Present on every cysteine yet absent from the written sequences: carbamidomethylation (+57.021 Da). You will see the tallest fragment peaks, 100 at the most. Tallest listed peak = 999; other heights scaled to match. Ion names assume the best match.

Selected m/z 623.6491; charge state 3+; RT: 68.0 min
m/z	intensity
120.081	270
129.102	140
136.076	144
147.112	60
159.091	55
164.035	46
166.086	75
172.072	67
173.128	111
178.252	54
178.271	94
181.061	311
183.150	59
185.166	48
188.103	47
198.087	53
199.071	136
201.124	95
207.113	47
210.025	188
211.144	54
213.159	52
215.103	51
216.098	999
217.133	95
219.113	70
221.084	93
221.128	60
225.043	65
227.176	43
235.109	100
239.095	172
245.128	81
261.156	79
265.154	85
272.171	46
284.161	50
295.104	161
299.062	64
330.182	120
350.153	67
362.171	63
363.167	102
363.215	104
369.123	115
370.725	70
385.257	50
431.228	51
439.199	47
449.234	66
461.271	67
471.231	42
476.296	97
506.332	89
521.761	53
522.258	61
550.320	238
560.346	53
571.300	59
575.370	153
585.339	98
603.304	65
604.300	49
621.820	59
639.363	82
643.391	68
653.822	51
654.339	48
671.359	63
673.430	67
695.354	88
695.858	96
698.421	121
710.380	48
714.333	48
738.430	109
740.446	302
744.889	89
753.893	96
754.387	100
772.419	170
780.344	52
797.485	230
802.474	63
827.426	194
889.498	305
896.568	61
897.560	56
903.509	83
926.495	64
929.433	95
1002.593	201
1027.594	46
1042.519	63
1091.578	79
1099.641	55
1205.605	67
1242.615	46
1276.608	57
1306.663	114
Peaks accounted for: {"166.086": "y1 +F", "265.154": "y2 +V", "506.332": "y4 +KL", "643.391": "y5 +H", "740.446": "y6 +P", "370.725": "y6++", "903.509": "y7 +Y", "1091.578": "y9 +GM", "1205.605": "y10 +N", "603.304": "y10++", "1306.663": "y11 +T", "710.380": "y12++ +L", "753.893": "y13++ +S", "827.426": "y14++ +F", "216.098": "b2 +SQ", "363.167": "b3 +F", "744.889": "y13-H2O++", "198.087": "b2-H2O", "199.071": "b2-NH3", "188.103": "a2", "363.215": "internal PHK", "476.296": "internal PHKL", "575.370": "internal PHKLV", "120.081": "F immonium", "136.076": "Y immonium"}
Peptide: SQFSLTNGMYPHKLVF - 0.99
Theoretical neutral mass: 1867.9291 Da
Precursor error: -1.9 ppm
Explained intensity: 36%
Backbone bonds with an ion: 12 of 15
Species: Mus musculus
Order not fixed by the main ion series: S1-Q2, G8-M9, K13-L14

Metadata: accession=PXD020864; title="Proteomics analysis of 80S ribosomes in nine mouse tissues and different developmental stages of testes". The origin of the sample is Mus musculus. Sample details: material: kidney; time: adult; extract: 80S ribosome (monosome) proteins. Peptides were generated by digestion with trypsin. Run on Orbitrap Fusion Lumos, fragmented with HCD.